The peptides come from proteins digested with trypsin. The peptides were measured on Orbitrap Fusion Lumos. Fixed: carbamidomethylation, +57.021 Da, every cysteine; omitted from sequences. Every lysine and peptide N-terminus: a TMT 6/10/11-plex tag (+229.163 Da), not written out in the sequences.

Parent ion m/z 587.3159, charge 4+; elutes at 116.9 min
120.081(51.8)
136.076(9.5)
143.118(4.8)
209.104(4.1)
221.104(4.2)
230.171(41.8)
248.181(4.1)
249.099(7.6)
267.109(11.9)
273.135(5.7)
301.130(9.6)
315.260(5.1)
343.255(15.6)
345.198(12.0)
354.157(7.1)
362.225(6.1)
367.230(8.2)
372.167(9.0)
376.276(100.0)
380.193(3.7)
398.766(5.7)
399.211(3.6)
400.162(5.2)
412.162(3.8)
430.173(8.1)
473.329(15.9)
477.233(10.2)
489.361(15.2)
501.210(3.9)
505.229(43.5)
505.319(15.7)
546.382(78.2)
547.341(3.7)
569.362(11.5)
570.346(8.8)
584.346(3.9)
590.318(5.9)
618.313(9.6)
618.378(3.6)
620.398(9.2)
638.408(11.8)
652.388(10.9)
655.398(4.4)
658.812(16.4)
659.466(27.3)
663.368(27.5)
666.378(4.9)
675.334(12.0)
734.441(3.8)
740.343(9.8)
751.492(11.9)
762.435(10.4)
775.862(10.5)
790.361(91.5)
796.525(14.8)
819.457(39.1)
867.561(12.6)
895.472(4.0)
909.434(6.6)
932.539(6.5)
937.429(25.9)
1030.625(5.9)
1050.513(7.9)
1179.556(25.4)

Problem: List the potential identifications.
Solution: DCLGDFIEHYAHLGLK
Confidence: 0.99

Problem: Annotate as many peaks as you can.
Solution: 120.081 (F immonium), 136.076 (Y immonium), 209.104 (internal AH), 230.171 (whole tag), 249.099 (internal EH-H2O), 267.109 (internal EH), 273.135 (internal HY-CO), 301.130 (internal HY), 345.198 (b1), 372.167 (internal HYA), 376.276 (y1), 380.193 (internal IEH), 398.766 (y5++), 412.162 (internal EHY-H2O), 430.173 (internal EHY), 477.233 (a2), 489.361 (y2), 501.210 (internal EHYA), 505.229 (b2), 546.382 (y3), 584.346 (y8++), 590.318 (a3), 618.313 (b3), 658.812 (b9++), 659.466 (y4), 675.334 (b4), 740.343 (b10++), 775.862 (b11++), 790.361 (b5), 796.525 (y5), 867.561 (y6), 909.434 (a6), 937.429 (b6), 1030.625 (y7), 1050.513 (b7), 1179.556 (b8)

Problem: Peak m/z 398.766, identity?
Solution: The signal at m/z 398.766 corresponds to y5++, namely the last 5 residues (HLGLK), charge 2+.

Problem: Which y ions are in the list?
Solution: y1, y2, y3, y4, y5, y6, y7 and y8.

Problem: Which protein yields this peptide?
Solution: Purine-rich element-binding protein gamma (Purg, Q8R4E6), residues 120 to 135.

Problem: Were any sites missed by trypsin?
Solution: No, none.